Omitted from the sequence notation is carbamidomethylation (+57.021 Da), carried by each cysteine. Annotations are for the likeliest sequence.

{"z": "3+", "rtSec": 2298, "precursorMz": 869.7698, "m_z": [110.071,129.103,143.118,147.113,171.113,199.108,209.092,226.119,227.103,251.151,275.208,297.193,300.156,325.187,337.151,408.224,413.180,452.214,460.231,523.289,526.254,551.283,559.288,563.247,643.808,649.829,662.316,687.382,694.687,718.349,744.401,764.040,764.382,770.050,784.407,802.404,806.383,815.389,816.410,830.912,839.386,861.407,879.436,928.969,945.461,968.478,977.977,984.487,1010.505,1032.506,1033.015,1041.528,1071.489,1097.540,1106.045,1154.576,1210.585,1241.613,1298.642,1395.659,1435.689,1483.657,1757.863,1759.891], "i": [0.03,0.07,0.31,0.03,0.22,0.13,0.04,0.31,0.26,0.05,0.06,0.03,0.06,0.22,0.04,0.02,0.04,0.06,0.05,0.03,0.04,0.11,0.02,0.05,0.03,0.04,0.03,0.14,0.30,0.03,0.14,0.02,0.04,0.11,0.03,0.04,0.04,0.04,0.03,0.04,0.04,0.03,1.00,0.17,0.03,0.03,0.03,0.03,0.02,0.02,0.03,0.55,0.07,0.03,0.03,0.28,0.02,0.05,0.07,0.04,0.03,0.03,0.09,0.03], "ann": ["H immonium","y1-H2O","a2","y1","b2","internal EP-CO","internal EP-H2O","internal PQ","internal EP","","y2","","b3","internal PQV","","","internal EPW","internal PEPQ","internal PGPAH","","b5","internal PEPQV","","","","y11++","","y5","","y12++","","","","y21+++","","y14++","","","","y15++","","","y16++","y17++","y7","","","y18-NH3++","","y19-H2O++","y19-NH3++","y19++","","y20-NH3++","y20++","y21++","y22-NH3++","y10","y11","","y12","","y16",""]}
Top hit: GLEPEPQVPGPAHGPAQEEPWEKK (0.99)
Elemental formula: C117H175N31O37
Mass error: +4.2 ppm
Explained intensity: 80%
From protein: Zinc finger protein 232 (ZNF232, Q9UNY5)
Taxon: Homo sapiens
Order taken from the database: G1-L2, P6-Q7, P11-A12, P15-Q17, P20-E22

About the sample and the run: In terms of species, the sample is from Homo sapiens. Protein digestion was performed with trypsin. The peptide ions were fragmented by HCD.